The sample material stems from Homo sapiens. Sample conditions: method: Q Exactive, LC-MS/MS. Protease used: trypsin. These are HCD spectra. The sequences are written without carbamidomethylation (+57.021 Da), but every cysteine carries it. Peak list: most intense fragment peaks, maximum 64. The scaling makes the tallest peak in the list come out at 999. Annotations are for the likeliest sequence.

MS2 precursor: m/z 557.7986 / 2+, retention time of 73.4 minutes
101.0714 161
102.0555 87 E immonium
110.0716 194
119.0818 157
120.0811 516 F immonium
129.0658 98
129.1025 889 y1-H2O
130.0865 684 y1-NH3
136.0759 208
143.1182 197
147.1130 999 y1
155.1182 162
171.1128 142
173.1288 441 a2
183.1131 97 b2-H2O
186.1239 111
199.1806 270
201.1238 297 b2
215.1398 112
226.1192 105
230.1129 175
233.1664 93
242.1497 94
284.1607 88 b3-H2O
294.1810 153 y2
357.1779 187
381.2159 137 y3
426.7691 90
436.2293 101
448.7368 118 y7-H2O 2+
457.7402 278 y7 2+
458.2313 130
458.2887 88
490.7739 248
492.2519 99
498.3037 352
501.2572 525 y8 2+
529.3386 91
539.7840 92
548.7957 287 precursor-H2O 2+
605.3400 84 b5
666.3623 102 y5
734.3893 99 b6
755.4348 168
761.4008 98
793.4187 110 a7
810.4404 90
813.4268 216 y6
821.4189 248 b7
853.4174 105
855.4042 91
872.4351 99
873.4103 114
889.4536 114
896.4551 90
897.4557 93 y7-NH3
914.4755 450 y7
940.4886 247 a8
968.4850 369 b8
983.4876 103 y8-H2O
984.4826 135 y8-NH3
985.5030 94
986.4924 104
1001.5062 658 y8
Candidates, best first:
1) LSTFRESFK - confident, 99%
Modified residues: none; Monoisotopic mass: 1113.5819 Da; Bond coverage: 8 of 8; Source protein: Nuclear autoantigen Sp-100 (SP100, P23497); Location: 388-396; Species: Homo sapiens; Measured neutral mass: 1113.583 Da; Order taken from the database: none